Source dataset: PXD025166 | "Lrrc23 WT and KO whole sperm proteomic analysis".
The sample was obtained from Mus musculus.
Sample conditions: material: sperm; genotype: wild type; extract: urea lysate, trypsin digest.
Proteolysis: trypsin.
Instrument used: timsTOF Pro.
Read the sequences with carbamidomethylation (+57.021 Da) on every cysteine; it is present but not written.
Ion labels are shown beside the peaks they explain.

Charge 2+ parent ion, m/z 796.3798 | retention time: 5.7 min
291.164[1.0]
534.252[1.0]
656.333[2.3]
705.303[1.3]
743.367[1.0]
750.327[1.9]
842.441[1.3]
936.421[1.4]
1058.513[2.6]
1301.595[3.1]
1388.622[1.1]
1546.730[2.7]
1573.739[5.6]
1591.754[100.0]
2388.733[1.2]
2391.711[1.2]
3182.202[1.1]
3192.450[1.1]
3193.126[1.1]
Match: unknown
Neutral mass: 1590.745 Da